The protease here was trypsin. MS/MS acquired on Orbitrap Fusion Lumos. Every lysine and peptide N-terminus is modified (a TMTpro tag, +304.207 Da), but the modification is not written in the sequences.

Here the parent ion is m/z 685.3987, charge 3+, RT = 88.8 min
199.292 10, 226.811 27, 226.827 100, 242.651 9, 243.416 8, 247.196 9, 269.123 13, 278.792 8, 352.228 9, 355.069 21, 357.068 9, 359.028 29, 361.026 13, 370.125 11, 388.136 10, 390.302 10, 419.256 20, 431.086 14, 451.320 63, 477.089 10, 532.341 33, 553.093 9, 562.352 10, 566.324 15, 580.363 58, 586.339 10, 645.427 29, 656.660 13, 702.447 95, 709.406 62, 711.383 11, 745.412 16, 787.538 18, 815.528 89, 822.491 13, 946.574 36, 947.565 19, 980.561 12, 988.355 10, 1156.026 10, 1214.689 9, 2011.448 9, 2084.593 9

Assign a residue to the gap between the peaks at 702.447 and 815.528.
The residue matching the gap of 113.081 is leucine or isoleucine (L/I), residue mass 113.084.

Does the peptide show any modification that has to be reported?
Yes, specifically deamidation on Q11.

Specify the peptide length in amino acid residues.
The peptide has 13 residues.

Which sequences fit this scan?
NLLGLMQGTLQ(deam)EK
Match confidence: very strong
Other contenders: none

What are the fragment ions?
b1 = 419.256, y1 = 451.320, b2 = 532.341, y2-H2O = 562.352, y2 = 580.363, b3 = 645.427, b4 = 702.447, y3 = 709.406, a5 = 787.538, b5 = 815.528, y4 = 822.491, b6 = 946.574, y6 = 980.561, b9-H2O = 1214.689

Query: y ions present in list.
y1, y2, y3, y4 and y6.

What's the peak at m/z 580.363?
The signal at m/z 580.363 is annotated y2: the last 2 residues (EK), charge 1+.

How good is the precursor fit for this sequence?
Against the calculated m/z of 685.3986, the error is +0.2 ppm.

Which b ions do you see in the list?
b1, b2, b3, b4, b5 and b6.